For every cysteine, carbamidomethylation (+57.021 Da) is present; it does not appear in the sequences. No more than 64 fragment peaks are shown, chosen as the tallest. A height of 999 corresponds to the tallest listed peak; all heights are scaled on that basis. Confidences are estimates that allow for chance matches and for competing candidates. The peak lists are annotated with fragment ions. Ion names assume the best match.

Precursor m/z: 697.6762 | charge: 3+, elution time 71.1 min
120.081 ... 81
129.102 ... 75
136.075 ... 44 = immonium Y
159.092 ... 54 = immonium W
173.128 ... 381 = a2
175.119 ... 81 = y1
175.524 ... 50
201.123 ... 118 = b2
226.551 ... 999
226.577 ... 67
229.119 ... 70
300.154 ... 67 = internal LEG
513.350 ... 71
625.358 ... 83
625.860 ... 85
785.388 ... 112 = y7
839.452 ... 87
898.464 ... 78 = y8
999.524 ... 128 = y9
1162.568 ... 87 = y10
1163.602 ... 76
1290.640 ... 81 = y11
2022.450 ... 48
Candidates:
1) SLEGWDLQYTLSESHAVR (0.90)
PTMs: none
Theoretical neutral mass: 2090.0069 Da
Matched intensity: 41%
Cleavages seen: 7 of 17
Source protein: Eukaryotic translation initiation factor 2A (FOMPIDRAFT_1024669, S8E0Q7)
Measured neutral mass: 2090.007 Da
Stretches of unproven order: S1-L2, E3-L7, S12-V17

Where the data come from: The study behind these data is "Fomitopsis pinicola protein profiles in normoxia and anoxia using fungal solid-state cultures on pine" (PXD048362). Sampled organism(s): Fomitopsis pinicola. Proteins were digested with trypsin. Tandem mass spectra were obtained on Orbitrap Exploris 480.